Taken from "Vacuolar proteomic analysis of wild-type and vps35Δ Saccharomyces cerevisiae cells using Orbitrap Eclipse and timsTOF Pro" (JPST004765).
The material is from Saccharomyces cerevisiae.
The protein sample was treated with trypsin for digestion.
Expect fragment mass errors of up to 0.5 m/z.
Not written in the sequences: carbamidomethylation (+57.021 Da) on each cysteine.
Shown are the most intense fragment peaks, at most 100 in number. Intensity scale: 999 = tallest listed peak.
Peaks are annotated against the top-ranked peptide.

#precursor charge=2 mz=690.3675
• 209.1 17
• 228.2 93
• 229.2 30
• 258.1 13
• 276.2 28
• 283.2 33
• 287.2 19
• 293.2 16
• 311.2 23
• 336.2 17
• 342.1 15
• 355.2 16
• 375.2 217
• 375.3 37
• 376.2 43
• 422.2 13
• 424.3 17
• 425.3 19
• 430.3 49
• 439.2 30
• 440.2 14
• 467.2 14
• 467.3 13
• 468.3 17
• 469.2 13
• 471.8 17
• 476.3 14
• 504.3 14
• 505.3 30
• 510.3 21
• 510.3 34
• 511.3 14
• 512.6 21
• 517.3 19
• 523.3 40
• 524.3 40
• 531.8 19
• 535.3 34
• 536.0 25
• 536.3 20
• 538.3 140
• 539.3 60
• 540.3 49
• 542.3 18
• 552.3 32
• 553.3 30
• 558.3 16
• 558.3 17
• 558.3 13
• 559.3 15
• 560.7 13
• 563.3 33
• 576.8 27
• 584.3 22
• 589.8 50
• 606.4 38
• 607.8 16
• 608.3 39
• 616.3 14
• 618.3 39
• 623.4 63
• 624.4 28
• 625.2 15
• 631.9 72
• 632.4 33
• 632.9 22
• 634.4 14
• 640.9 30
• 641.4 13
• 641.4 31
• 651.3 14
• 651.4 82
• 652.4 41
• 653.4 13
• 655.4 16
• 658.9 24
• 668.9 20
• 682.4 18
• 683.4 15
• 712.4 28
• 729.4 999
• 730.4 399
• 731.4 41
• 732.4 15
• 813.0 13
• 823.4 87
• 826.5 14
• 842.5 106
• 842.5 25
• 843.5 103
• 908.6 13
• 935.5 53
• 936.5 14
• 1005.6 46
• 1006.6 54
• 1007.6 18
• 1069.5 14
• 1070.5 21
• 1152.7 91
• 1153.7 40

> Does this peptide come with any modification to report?
No modification to report.

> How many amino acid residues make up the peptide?
11 residues in total.

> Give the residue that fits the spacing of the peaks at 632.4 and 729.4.
Spacing 97.0 -> proline (P), residue mass 97.1.

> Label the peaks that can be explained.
[(228.2, "b2"), (375.2, "b3 or y3"), (510.3, "a4"), (538.3, "b4"), (539.3, "b4 isotope"), (576.8, "y9++"), (623.4, "a5"), (632.4, "y5"), (640.9, "y10++"), (651.4, "b5"), (652.4, "b5 isotope"), (712.4, "y6-NH3"), (729.4, "y6"), (730.4, "y6 isotope"), (842.5, "y7"), (1152.7, "y9"), (1153.7, "y9 isotope")]

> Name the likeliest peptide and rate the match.
VQFYIPQEISR [almost certain]